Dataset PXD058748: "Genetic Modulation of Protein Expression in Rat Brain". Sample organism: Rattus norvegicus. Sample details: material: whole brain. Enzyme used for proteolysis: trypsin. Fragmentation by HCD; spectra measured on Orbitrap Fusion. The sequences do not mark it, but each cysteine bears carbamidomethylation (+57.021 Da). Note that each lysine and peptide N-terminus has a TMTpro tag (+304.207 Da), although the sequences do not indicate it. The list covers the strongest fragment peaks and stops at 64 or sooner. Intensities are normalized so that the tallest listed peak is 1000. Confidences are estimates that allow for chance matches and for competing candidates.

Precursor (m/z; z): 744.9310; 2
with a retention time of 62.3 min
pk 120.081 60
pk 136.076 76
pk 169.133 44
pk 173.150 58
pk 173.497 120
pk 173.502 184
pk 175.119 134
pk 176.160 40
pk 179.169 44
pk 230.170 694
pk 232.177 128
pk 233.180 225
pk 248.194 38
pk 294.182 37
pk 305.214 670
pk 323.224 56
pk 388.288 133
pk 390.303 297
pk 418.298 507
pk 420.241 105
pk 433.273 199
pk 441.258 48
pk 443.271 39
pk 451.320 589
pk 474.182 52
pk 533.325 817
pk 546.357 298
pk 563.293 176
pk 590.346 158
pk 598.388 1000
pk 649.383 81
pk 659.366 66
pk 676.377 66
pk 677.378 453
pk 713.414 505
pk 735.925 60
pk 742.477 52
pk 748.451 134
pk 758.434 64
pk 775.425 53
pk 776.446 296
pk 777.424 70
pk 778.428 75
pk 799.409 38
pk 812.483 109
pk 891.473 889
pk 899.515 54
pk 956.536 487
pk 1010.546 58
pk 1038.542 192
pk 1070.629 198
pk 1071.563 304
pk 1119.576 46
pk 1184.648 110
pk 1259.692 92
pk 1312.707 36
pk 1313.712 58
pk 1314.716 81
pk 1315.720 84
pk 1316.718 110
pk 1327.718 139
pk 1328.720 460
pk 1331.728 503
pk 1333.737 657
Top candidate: LDGSVDFK
Reliability: 0.99
Calculated mass: 1487.8481 Da
Mass error: -0.4 ppm
Explained intensity: 58%
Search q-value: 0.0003
From protein: Fibrinogen gamma chain (Fgg, P02680)
Observed mass: 1487.847 Da
Identified fragments:
* 451.320 = y1+ +K
* 598.388 = y2+ +F
* 713.414 = y3+ +D
* 812.483 = y4+ +V
* 899.515 = y5+ +S
* 956.536 = y6+ +G
* 1071.563 = y7+ +D
* 418.298 = b1+ +L
* 533.325 = b2+ +D
* 590.346 = b3+ +G
* 677.378 = b4+ +S
* 776.446 = b5+ +V
* 891.473 = b6+ +D
* 1038.542 = b7+ +F
* 441.258 = y5-H2O++
* 659.366 = b4-H2O+
* 758.434 = b5-H2O+
* 390.303 = a1+
* 649.383 = a4+
* 748.451 = a5+
* 1010.546 = a7+
* 735.925 = prec-H2O++
* 120.081 = immonium F
* 305.214 = tag ion
Probable co-eluting peptide: QLPVQQDGFHTLPYQR (3+, m/z 744.40): y1+ 175.119, b2+ 546.357, y4+ 563.293, y5+ 676.377, b4+ 742.477, y6+ 777.424